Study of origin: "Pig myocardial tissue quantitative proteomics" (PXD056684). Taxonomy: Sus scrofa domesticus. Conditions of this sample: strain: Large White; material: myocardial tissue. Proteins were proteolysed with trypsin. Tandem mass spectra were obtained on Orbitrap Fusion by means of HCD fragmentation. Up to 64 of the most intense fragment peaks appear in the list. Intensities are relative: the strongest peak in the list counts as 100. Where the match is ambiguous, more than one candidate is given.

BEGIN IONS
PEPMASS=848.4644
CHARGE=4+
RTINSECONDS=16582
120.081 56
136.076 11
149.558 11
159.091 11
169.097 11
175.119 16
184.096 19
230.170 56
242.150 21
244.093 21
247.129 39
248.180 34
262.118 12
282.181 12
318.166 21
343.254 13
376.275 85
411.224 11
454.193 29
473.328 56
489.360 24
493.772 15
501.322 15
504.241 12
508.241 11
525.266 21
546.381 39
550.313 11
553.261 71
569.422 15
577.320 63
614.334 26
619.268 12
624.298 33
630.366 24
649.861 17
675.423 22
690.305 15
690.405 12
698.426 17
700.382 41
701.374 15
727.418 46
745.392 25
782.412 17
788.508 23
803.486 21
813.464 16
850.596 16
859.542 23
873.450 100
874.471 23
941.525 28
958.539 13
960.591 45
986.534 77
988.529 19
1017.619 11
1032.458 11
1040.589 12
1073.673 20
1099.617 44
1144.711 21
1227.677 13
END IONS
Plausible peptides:
1. [+229.1629]-DTPALFNFTTQELSSNPPLATILIPPHAR: good
Monoisotopic mass: 3389.8186 Da | Intensity explained: 20% | Bonds covered: 9 of 28 | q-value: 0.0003 | Protein match: Glycogen synthase kinase-3 beta (GSK3B, A0A0B8S076) | Protein positions: 355-383 | Taxon: Sus scrofa | Order not fixed by the main ion series: D1-A4, F6-N7, F8-N16, P17-A20, T21-I22, P25-A28
Fragment assignments:
120.081  Imm-F
175.119  y1
230.170  whole tag
577.320  y5
614.334  b4
690.405  y6
698.426  y13++
727.418  b5
803.486  y7
988.529  b7
1017.619  y9